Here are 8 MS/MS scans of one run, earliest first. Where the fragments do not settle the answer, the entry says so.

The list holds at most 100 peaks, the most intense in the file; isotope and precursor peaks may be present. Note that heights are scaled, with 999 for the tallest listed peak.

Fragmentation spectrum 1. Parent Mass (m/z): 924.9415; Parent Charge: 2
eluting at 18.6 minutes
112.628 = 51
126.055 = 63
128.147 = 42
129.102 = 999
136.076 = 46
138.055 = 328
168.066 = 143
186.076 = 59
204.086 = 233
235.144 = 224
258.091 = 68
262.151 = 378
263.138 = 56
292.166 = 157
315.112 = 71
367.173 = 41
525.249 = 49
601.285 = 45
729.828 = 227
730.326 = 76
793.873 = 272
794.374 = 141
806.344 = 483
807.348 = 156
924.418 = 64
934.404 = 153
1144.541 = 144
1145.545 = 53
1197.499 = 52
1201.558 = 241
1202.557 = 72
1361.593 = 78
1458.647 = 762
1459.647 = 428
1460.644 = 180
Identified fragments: y2 = 262.151 | y7 = 806.344 | y8 = 934.404 | y10 = 1144.541 | y11 = 1201.558 | y11++ = 601.285 | y12 = 1361.593 | y13 = 1458.647 | y13++ = 729.828 | y14++ = 793.873 | b2 = 263.138 | a2 = 235.144 | internal-PC(+57.02) = 258.091 | internal-YK = 292.166 | internal-PC(+57.02)G = 315.112 | internal-PC(+57.02)GPI = 525.249 | imm. Y = 136.076 | y13++ isotope = 730.326 | y14++ isotope = 794.374 | y7 isotope = 807.348 | y10 isotope = 1145.545 | y11 isotope = 1202.557 | y13 isotope = 1459.647 | y13 2nd isotope = 1460.644
Assignment: VYKPC(+57.02)GPIQPATC(+57.02)N(+0.98)SR (confident)
Modified residues: carbamidomethylation on C5, carbamidomethylation on C13 and deamidation on N14
Elemental formula: C78H125N23O25S2
Theoretical neutral mass: 1847.8658 Da
Intensity explained: 69%
Cleavages seen: 8 of 15
Order not fixed by the main ion series: V1-Y2, P7-I8, P10-N14, S15-R16

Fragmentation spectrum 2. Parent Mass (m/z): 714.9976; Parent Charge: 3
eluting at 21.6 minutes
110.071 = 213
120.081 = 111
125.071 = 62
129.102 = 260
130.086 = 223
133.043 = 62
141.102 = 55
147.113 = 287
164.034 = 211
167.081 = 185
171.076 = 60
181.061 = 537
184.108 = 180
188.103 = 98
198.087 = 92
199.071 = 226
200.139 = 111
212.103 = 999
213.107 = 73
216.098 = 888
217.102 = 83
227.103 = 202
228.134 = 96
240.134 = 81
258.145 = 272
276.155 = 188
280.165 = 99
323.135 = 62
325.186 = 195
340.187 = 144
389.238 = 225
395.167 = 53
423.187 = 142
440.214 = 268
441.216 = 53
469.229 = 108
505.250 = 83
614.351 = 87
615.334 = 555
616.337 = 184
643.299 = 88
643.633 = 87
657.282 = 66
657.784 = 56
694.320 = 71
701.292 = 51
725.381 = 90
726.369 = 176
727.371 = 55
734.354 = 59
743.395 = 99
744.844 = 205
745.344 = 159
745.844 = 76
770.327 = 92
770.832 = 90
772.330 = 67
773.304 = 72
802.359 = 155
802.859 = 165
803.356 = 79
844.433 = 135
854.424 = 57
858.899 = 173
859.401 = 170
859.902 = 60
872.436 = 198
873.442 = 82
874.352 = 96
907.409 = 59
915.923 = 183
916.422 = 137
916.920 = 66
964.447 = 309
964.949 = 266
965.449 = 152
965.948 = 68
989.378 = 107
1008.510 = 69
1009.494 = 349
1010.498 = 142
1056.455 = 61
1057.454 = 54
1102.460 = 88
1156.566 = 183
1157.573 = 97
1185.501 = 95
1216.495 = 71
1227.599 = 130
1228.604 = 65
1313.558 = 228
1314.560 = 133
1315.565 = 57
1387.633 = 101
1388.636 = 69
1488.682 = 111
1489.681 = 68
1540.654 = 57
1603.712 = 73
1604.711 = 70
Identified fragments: y1 = 147.113 | y2 = 276.155 | y3 = 389.238 | y5 = 615.334 | y6 = 743.395 | y7 = 872.436 | y8 = 1009.494 | y8++ = 505.250 | y9 = 1156.566 | y10 = 1227.599 | y11 = 1387.633 | y11++ = 694.320 | y12 = 1488.682 | y12++ = 744.844 | y13 = 1603.712 | y13++ = 802.359 | y14++ = 858.899 | y15++ = 915.923 | y16++ = 964.447 | y16+++ = 643.299 | b2 = 216.098 | y1-H2O = 129.102 | y1-NH3 = 130.086 | y2-H2O = 258.145 | y6-H2O = 725.381 | y6-NH3 = 726.369 | y7-H2O = 854.424 | y15-NH3++ = 907.409 | b2-H2O = 198.087 | b2-NH3 = 199.071 | a2 = 188.103 | internal-PN-CO = 184.108 | internal-NL-CO = 200.139 | internal-PN = 212.103 | internal-PE = 227.103 | internal-NL = 228.134 | internal-PNL = 325.186 | internal-PEL = 340.187 | internal-HEQ = 395.167 | internal-PNLD = 440.214 | internal-PELQ(+0.98) = 469.229 | internal-PNLDTC(+57.02) = 701.292 | imm. H = 110.071 | imm. F = 120.081 | imm. C(cam) = 133.043 | internal-PN isotope = 213.107 | b2 isotope = 217.102 | internal-PNLD isotope = 441.216 | y5 isotope = 616.337 | y16+++ isotope = 643.633 | y6-NH3 isotope = 727.371 | y12++ isotope = 745.344 | y12++ 2nd isotope = 745.844 | y13++ isotope = 802.859 | y13++ 2nd isotope = 803.356 | y14++ isotope = 859.401 | y14++ 2nd isotope = 859.902 | y7 isotope = 873.442 | y15++ isotope = 916.422 | y15++ 2nd isotope = 916.920 | y16++ isotope = 964.949 | y16++ 2nd isotope = 965.449 | y16++ 3rd isotope = 965.948 | y8 isotope = 1010.498 | y9 isotope = 1157.573 | y10 isotope = 1228.604 | y11 isotope = 1388.636 | y12 isotope = 1489.681 | y13 isotope = 1604.711
Assignment: SQPNLDTC(+57.02)AFHEQPELQ(+0.98)K (confident)
Modified residues: carbamidomethylation on C8 and deamidation on Q17
Elemental formula: C91H139N25O33S
Theoretical neutral mass: 2141.9688 Da
Intensity explained: 78%
Cleavages seen: 15 of 17
Order not fixed by the main ion series: S1-Q2, P14-E15

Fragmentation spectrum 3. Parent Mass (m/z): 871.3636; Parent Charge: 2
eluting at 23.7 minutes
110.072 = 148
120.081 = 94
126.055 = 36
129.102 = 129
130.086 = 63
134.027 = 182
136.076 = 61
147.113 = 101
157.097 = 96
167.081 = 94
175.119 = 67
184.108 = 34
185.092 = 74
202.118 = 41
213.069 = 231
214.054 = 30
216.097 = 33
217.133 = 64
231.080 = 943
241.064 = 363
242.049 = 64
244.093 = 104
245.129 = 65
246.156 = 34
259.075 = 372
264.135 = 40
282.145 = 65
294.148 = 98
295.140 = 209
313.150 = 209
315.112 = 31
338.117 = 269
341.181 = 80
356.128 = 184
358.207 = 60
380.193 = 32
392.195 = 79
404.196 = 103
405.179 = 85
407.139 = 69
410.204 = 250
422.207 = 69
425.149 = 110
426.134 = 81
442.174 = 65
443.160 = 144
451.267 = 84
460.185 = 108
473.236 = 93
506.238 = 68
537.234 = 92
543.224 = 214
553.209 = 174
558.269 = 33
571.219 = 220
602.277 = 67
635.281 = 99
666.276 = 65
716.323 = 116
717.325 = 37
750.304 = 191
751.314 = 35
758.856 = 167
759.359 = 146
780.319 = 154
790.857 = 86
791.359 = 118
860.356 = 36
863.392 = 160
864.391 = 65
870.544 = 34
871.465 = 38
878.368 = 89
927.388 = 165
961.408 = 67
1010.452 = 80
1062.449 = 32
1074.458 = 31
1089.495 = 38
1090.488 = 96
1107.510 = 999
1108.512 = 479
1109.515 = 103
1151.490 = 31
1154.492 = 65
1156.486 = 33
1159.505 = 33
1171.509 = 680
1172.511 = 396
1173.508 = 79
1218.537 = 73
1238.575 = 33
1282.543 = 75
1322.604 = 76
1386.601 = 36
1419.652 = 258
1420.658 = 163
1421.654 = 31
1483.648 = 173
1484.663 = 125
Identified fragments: -
Assignment: no reliable match

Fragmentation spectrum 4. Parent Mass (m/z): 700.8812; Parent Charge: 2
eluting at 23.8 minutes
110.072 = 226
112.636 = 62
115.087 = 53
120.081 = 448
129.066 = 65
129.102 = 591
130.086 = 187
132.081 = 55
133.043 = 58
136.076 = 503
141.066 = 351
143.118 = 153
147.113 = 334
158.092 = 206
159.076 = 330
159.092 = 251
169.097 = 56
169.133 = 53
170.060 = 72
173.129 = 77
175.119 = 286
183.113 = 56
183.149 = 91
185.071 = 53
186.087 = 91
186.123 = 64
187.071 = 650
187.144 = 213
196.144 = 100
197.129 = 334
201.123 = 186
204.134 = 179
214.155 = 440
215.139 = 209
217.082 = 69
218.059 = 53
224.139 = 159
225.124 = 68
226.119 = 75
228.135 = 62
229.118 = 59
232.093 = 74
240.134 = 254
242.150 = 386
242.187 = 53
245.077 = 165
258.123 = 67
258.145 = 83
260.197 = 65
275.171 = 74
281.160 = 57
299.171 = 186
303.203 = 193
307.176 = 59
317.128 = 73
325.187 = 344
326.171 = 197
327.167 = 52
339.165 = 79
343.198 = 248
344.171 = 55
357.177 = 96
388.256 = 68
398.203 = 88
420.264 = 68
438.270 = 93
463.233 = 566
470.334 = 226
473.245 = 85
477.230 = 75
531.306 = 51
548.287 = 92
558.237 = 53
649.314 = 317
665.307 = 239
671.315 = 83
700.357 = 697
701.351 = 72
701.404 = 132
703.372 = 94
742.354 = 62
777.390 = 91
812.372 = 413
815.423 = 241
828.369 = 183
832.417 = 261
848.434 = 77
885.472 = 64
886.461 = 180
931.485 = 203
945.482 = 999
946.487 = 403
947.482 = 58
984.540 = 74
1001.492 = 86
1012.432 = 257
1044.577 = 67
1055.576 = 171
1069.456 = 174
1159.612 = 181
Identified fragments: y1 = 147.113 | y2 = 204.134 | y3 = 275.171 | y4 = 388.256 | y5 = 548.287 | y7 = 777.390 | y8 = 848.434 | y9 = 945.482 | y9++ = 473.245 | y11 = 1159.612 | b2 = 242.150 | b3 = 343.198 | y1-H2O = 129.102 | y1-NH3 = 130.086 | y2-H2O = 186.123 | y3-NH3 = 258.145 | b2-H2O = 224.139 | b2-NH3 = 225.124 | b3-H2O = 325.187 | b3-NH3 = 326.171 | b4-H2O = 438.270 | a2 = 214.155 | internal-PATQ = 398.203 | internal-PATQC(+57.02) = 558.237 | internal-PATQC(+57.02)L = 671.315 | imm. C(cam) = 133.043 | y9 isotope = 946.487 | y9 2nd isotope = 947.482
Assignment: QLTLPATQC(+57.02)LAGK (confident)
Modified residues: carbamidomethylation on C9
Elemental formula: C60H105N17O19S
Theoretical neutral mass: 1399.7493 Da
Intensity explained: 32%
Cleavages seen: 10 of 12
Order not fixed by the main ion series: Q1-L2, T7-Q8

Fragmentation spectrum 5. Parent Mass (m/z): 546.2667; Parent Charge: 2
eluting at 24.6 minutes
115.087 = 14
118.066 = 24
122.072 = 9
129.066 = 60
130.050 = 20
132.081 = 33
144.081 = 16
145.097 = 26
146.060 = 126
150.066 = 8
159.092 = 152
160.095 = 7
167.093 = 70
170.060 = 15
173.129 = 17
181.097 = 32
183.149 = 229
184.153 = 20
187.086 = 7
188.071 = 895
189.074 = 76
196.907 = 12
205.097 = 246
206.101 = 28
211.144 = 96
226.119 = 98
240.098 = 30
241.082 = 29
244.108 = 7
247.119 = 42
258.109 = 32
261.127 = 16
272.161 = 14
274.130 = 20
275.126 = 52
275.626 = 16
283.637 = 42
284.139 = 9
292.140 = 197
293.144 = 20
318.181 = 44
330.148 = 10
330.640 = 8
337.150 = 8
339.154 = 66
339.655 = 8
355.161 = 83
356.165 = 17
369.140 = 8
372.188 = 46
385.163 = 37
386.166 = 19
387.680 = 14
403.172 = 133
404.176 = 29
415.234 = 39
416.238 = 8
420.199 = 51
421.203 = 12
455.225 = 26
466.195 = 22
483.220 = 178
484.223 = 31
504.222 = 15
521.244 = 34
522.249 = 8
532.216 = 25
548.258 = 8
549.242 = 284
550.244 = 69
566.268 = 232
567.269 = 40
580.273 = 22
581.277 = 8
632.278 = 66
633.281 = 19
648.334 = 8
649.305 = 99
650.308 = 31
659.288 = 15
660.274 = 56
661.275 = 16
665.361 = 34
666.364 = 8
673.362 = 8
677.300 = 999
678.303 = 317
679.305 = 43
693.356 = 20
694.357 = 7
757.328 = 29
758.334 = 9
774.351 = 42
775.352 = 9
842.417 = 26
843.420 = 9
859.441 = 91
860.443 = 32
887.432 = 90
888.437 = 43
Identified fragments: y1 = 205.097 | y2 = 318.181 | y3 = 415.234 | b2 = 292.140 | b3 = 420.199 | b4 = 549.242 | b4++ = 275.126 | b5 = 677.300 | b5++ = 339.154 | b6 = 774.351 | b6++ = 387.680 | b7 = 887.432 | y1-H2O = 187.086 | b2-H2O = 274.130 | b3-NH3 = 403.172 | b4-NH3 = 532.216 | b5-H2O = 659.288 | b5-NH3 = 660.274 | b5-H2O++ = 330.148 | b5-NH3++ = 330.640 | b6-NH3 = 757.328 | a1 = 167.093 | a4 = 521.244 | a5 = 649.305 | a7 = 859.441 | internal-PL-CO = 183.149 | internal-PL = 211.144 | internal-PQ = 226.119 | internal-QE-H2O = 240.098 | internal-QE = 258.109 | internal-PQE-H2O = 337.150 | internal-PQE = 355.161 | internal-QEQ = 386.166 | internal-PQEQ = 483.220 | internal-PQEQP = 580.273 | internal-PQEQPL = 693.356 | imm. W = 159.092 | imm. W isotope = 160.095 | internal-PL-CO isotope = 184.153 | y1 isotope = 206.101 | b4++ isotope = 275.626 | b2 isotope = 293.144 | b5++ isotope = 339.655 | internal-PQE isotope = 356.165 | b3-NH3 isotope = 404.176 | y3 isotope = 416.238 | b3 isotope = 421.203 | internal-PQEQ isotope = 484.223 | a4 isotope = 522.249 | b4 isotope = 550.244 | internal-PQEQP isotope = 581.277 | a5 isotope = 650.308 | b5-NH3 isotope = 661.275 | b5 isotope = 678.303 | b5 2nd isotope = 679.305 | internal-PQEQPL isotope = 694.357 | b6-NH3 isotope = 758.334 | b6 isotope = 775.352 | a7 isotope = 860.443 | b7 isotope = 888.437
Assignment: H(+57.02)PQEQPLW (doubtful); (+57.02)-HPQEQPLW (doubtful)
The doubt is over which residue is modified.

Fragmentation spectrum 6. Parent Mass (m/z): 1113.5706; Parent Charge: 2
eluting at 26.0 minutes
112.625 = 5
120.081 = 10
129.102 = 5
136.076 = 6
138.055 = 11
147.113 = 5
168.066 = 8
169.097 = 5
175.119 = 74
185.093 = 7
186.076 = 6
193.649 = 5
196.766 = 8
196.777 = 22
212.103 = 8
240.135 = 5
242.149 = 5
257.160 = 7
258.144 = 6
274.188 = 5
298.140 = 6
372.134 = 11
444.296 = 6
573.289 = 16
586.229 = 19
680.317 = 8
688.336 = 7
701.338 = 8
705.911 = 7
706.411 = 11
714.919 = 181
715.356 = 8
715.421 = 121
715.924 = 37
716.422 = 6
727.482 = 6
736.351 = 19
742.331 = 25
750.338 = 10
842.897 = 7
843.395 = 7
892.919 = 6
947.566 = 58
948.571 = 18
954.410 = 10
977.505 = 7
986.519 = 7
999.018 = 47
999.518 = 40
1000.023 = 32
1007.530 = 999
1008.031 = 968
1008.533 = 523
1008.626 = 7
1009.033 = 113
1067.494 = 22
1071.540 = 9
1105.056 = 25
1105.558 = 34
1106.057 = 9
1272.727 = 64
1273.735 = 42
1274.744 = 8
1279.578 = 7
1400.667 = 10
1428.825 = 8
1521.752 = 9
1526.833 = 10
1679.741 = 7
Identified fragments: y1 = 175.119 | y2 = 274.188 | y4 = 444.296 | y7 = 727.482 | y9 = 947.566 | y12 = 1272.727 | y13 = 1428.825 | y13++ = 714.919 | y18++ = 1007.530 | b8 = 954.410 | b11 = 1279.578 | b13++ = 750.338 | y2-NH3 = 257.160 | y13-H2O++ = 705.911 | y13-NH3++ = 706.411 | y14-NH3 = 1526.833 | y18-NH3++ = 999.018 | a2 = 185.093 | parent-NH3++ = 1105.056 | internal-PN = 212.103 | internal-AVA = 242.149 | internal-PNC(+57.02) = 372.134 | internal-PNC(+57.02)VD = 586.229 | internal-PNC(+57.02)VDR = 742.331 | imm. Y = 136.076 | y13++ isotope = 715.421 | y13++ 2nd isotope = 715.924 | y13++ 3rd isotope = 716.422 | y9 isotope = 948.571 | y18-NH3++ isotope = 999.518 | y18-NH3++ 2nd isotope = 1000.023 | y18++ isotope = 1008.031 | y18++ 2nd isotope = 1008.533 | y18++ 3rd isotope = 1009.033 | parent-NH3++ isotope = 1105.558 | parent-NH3++ 2nd isotope = 1106.057 | y12 isotope = 1273.735 | y12 2nd isotope = 1274.744
Assignment: PDPNC(+57.02)VDRPVEGYLAVAVVR (fairly confident)
Modified residues: carbamidomethylation on C5
Elemental formula: C97H156N28O30S
Theoretical neutral mass: 2225.1263 Da
Intensity explained: 93%
Cleavages seen: 8 of 19
Order not fixed by the main ion series: P1-D2, P3-D7, P9-E11, G12-Y13, L14-V16, A17-V18

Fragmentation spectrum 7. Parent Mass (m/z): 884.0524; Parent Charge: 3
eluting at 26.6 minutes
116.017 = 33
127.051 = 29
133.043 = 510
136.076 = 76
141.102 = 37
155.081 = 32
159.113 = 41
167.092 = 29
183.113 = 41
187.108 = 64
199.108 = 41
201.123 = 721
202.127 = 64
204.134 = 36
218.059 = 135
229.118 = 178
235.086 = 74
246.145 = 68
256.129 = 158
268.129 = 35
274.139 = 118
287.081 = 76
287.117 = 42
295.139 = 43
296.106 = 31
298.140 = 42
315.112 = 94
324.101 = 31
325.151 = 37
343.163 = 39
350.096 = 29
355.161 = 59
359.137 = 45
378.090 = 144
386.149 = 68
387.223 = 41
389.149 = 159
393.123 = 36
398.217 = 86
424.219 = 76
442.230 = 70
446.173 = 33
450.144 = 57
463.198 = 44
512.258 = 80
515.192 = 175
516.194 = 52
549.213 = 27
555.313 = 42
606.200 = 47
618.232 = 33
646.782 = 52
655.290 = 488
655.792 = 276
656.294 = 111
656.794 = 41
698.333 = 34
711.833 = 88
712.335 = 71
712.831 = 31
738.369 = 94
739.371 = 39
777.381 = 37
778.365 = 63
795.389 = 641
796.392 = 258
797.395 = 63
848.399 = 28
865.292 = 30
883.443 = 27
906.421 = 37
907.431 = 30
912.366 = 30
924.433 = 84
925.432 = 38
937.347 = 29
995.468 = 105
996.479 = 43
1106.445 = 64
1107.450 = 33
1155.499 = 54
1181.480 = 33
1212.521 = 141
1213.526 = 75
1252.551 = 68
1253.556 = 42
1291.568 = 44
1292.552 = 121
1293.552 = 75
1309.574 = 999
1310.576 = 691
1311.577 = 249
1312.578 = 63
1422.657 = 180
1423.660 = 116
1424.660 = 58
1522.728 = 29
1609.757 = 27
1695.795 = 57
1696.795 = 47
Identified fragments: y2 = 204.134 | y3 = 398.217 | y4 = 512.258 | y5 = 698.333 | y6 = 795.389 | y7 = 924.433 | y8 = 995.468 | y9 = 1155.499 | y10 = 1212.521 | y11 = 1309.574 | y11++ = 655.290 | y12 = 1422.657 | y12++ = 711.833 | y15 = 1695.795 | y15++ = 848.399 | b2 = 229.118 | b3 = 389.149 | b4 = 446.173 | b5 = 606.200 | y2-NH3 = 187.108 | y6-NH3 = 778.365 | y7-H2O = 906.421 | y11-H2O = 1291.568 | y11-NH3 = 1292.552 | y11-NH3++ = 646.782 | b8-H2O = 937.347 | a2 = 201.123 | internal-PG = 155.081 | internal-C(+57.02)G = 218.059 | internal-SVS-H2O = 256.129 | internal-SVS = 274.139 | internal-C(+57.02)Y-CO = 296.106 | internal-AEP = 298.140 | internal-PGC(+57.02) = 315.112 | internal-C(+57.02)Y = 324.101 | internal-C(+57.02)GC(+57.02) = 378.090 | internal-PGC(+57.02)A = 386.149 | internal-SSVL = 387.223 | internal-PGC(+57.02)AE = 515.192 | imm. C(cam) = 133.043 | imm. Y = 136.076 | a2 isotope = 202.127 | internal-PGC(+57.02)AE isotope = 516.194 | y11++ isotope = 655.792 | y11++ 2nd isotope = 656.294 | y11++ 3rd isotope = 656.794 | y12++ isotope = 712.335 | y12++ 2nd isotope = 712.831 | y6 isotope = 796.392 | y6 2nd isotope = 797.395 | y7-H2O isotope = 907.431 | y7 isotope = 925.432 | y8 isotope = 996.479 | y10 isotope = 1213.526 | y11-NH3 isotope = 1293.552 | y11 isotope = 1310.576 | y11 2nd isotope = 1311.577 | y11 3rd isotope = 1312.578 | y12 isotope = 1423.660 | y12 2nd isotope = 1424.660 | y15 isotope = 1696.795
Assignment: DLC(+57.02)GC(+57.02)YSVSSVLPGC(+57.02)AEPWNH(+57.02)GK (leaning)

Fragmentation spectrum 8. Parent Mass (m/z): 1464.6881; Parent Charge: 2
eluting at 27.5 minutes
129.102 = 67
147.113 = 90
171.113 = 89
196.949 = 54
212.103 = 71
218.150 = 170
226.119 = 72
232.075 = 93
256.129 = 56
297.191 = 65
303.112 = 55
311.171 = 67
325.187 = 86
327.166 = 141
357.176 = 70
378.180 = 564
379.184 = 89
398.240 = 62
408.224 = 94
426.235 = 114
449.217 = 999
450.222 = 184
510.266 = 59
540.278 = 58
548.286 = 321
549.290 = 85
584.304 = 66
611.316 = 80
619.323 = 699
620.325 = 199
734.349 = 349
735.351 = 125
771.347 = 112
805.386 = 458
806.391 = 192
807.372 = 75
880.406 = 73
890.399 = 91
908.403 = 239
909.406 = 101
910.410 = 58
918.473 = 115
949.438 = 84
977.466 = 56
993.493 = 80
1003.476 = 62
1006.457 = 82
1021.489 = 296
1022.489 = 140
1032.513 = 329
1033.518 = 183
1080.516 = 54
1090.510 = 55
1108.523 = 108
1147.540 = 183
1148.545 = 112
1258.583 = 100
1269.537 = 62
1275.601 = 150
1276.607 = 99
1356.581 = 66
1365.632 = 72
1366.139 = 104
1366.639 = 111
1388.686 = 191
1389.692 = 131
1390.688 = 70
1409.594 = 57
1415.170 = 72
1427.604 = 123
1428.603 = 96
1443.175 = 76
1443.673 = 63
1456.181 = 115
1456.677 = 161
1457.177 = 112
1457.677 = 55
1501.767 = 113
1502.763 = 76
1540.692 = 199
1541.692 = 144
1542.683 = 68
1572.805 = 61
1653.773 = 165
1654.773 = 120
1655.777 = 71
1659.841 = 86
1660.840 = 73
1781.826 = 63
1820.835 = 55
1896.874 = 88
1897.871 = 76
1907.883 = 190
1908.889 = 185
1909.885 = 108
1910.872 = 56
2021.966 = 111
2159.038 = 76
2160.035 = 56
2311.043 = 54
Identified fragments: -
Assignment: no confident match

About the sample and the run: Sample source (organism): Homo sapiens. enzyme=trypsin. The peptides were measured on Q Exactive HF.